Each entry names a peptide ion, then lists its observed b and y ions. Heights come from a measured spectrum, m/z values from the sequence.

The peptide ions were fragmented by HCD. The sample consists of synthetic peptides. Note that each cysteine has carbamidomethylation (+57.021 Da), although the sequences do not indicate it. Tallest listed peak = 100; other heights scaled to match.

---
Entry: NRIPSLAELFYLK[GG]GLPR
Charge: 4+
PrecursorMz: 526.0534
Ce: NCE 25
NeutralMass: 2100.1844
mz_array: [568.320, 442.277, 681.404, 710.901, 272.172, 554.319, 675.382, 610.861, 342.711, 684.415, 480.785, 960.562, 376.724, 797.499, 384.235, 441.246, 881.484, 399.253, 752.441, 497.788, 481.288, 1107.631, 767.443, 341.206, 571.322, 474.270, 652.854, 385.256, 573.326, 994.568, 284.664, 709.396, 810.959, 271.151, 859.485, 1141.636, 241.148, 511.964, 175.119]
intensity_array: [100, 98, 90, 87, 75, 73, 64, 61, 42, 39, 38, 37, 35, 35, 33, 32, 32, 31, 28, 26, 18, 18, 16, 15, 14, 13, 13, 11, 9, 9, 8, 8, 7, 6, 6, 5, 4, 3, 2]
annotation: ["b5", "y4", "b6", "y11(2+)", "y2", "y8(2+)", "y10(2+)", "y9(2+)", "y5(2+)", "y5", "y7(2+)", "y7", "b7(2+)", "y6", "b3", "b8(2+)", "b8", "y6(2+)", "b7", "b9(2+)", "b4", "y8", "y12(2+)", "b6(2+)", "b10(2+)", "y11(3+)", "b11(2+)", "y3", "y14(3+)", "b9", "b5(2+)", "b12(2+)", "y13(2+)", "b2", "y14(2+)", "b10", "b4(2+)", "y12(3+)", "y1"]

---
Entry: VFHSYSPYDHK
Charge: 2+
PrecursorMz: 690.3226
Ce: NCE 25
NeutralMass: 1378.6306
mz_array: [567.254, 996.442, 384.203, 284.172, 1096.473, 640.788, 909.410, 659.315, 746.347, 471.235, 1133.501, 721.330, 634.298, 617.270, 147.113, 1233.532, 247.144, 399.199]
intensity_array: [100, 38, 36, 34, 17, 15, 15, 13, 12, 10, 10, 8, 7, 6, 4, 4, 3, 2]
annotation: ["y9(2+)", "y8", "b3", "y2", "b9", "y10(2+)", "y7", "y5", "y6", "b4", "y9", "b6", "b5", "b10(2+)", "y1", "b10", "b2", "y3"]

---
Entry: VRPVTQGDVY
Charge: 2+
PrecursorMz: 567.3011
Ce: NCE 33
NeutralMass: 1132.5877
mz_array: [853.453, 182.081, 952.521, 256.177, 452.298, 553.346, 681.404, 281.150, 427.230, 738.426, 369.716, 1034.526, 476.764]
intensity_array: [100, 34, 15, 11, 10, 8, 6, 5, 4, 4, 2, 2, 1]
annotation: ["b8", "y1", "b9", "b2", "b4", "b5", "b6", "y2", "b8(2+)", "b7", "b7(2+)", "y9", "b9(2+)"]

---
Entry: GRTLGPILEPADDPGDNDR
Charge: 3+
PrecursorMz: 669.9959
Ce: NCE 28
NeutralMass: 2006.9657
mz_array: [673.290, 937.547, 536.221, 1071.434, 695.420, 808.504, 903.344, 337.149, 404.756, 974.381, 469.277, 788.317, 291.672, 348.214, 175.119, 404.189, 576.237, 1200.476, 1335.690, 485.283, 517.803]
intensity_array: [100, 99, 93, 71, 51, 35, 17, 15, 13, 13, 11, 11, 10, 9, 7, 7, 6, 6, 6, 3, 2]
annotation: ["y6", "b9", "y10(2+)", "y10", "b7", "b8", "y8", "y6(2+)", "b8(2+)", "y9", "b9(2+)", "y7", "b6(2+)", "b7(2+)", "y1", "y3", "y5", "y11", "b13", "b5", "b10(2+)"]

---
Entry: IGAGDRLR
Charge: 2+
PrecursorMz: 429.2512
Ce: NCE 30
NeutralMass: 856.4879
mz_array: [372.709, 175.119, 171.113, 744.411, 570.299, 344.198, 444.304, 683.383, 288.203, 687.390, 414.198, 616.353, 242.150, 308.680, 280.169]
intensity_array: [100, 72, 56, 44, 34, 31, 25, 17, 16, 11, 9, 9, 8, 6, 3]
annotation: ["y7(2+)", "y1", "b2", "y7", "b6", "y6(2+)", "y3", "b7", "y2", "y6", "b5", "y5", "b3", "y5(2+)", "y4(2+)"]

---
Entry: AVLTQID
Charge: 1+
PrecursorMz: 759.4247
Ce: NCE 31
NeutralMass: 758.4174
mz_array: [171.113, 284.197, 385.245, 513.303, 134.045, 375.187, 626.387, 476.235, 247.129]
intensity_array: [100, 98, 74, 48, 33, 29, 21, 20, 19]
annotation: ["b2", "b3", "b4", "b5", "y1", "y3", "b6", "y4", "y2"]

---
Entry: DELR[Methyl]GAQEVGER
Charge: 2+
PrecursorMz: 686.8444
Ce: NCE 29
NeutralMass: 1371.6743
mz_array: [564.810, 629.331, 845.411, 913.437, 175.119, 460.251, 1198.570, 245.077, 1012.506, 656.336, 361.183, 528.278, 358.161, 784.395, 1069.527]
intensity_array: [100, 77, 22, 18, 15, 15, 13, 7, 7, 6, 3, 3, 2, 2, 2]
annotation: ["y10(2+)", "y11(2+)", "y8", "b8", "y1", "y4", "b11", "b2", "b9", "b6", "y3", "b4", "b3", "b7", "b10"]

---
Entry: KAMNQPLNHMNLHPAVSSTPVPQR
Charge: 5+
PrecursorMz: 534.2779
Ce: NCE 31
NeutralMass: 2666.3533
mz_array: [400.230, 566.617, 596.352, 599.640, 765.377, 200.619, 628.650, 628.988, 175.119, 298.679, 510.587, 303.178, 499.299, 590.974, 640.305, 696.847, 517.764, 542.938, 573.281, 657.661, 849.422, 898.956, 942.472, 942.979, 583.284, 897.461]
intensity_array: [100, 19, 16, 15, 14, 12, 12, 12, 11, 5, 5, 4, 4, 4, 4, 4, 3, 2, 2, 2, 2, 2, 2, 2, 1, 1]
annotation: ["y3", "b15(3+)", "y5", "b16(3+)", "b13(2+)", "y3(2+)", "b17(3+)", "y17(3+)", "y1", "y5(2+)", "b13(3+)", "y2", "y4", "y16(3+)", "b11(2+)", "b12(2+)", "b9(2+)", "b14(3+)", "b5", "b18(3+)", "b15(2+)", "b16(2+)", "b17(2+)", "y17(2+)", "b10(2+)", "b8"]

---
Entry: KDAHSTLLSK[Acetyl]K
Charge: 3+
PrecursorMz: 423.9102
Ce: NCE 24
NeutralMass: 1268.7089
mz_array: [517.334, 404.250, 630.419, 571.314, 377.198, 320.656, 452.225, 731.466, 226.616, 562.309, 818.498, 270.132, 317.218, 640.305, 478.282, 753.389, 433.740, 513.801, 147.113, 259.171, 539.257, 315.713, 409.753, 477.256]
intensity_array: [100, 70, 54, 46, 24, 22, 22, 22, 21, 19, 15, 12, 12, 12, 10, 10, 9, 8, 7, 6, 3, 2, 2, 2]
annotation: ["y4", "y3", "y5", "y10(2+)", "b7(2+)", "b6(2+)", "b4", "y6", "b4(2+)", "b10(2+)", "y7", "b5(2+)", "y2", "b6", "y8(2+)", "b7", "b8(2+)", "y9(2+)", "y1", "y4(2+)", "b5", "y5(2+)", "y7(2+)", "b9(2+)"]

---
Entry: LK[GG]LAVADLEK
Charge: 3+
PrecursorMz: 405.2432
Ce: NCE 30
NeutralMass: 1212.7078
mz_array: [575.304, 540.350, 504.266, 147.113, 389.239, 276.155, 674.372, 356.229, 469.313, 639.419, 745.409, 270.679, 288.155]
intensity_array: [100, 67, 65, 52, 47, 43, 31, 25, 20, 20, 15, 6, 5]
annotation: ["y5", "b4", "y4", "y1", "y3", "y2", "y6", "b2", "b3", "b5", "y7", "b4(2+)", "y5(2+)"]

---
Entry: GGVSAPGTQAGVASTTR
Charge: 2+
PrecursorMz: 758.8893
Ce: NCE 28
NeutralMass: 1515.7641
mz_array: [573.299, 1145.591, 372.188, 608.818, 691.373, 762.410, 535.283, 890.469, 1048.538, 214.119, 301.151, 464.246, 1216.628, 991.517, 1303.660, 377.214, 652.334, 755.368, 469.241, 627.310, 634.352, 826.405]
intensity_array: [100, 89, 16, 15, 10, 10, 9, 7, 7, 4, 4, 4, 4, 3, 3, 2, 2, 2, 1, 1, 1, 1]
annotation: ["y12(2+)", "y12", "b5", "y13(2+)", "y7", "y8", "y5", "y9", "y11", "b3", "b4", "y4", "y13", "y10", "y14", "y3", "y14(2+)", "b9", "b6", "b8", "y6", "b10"]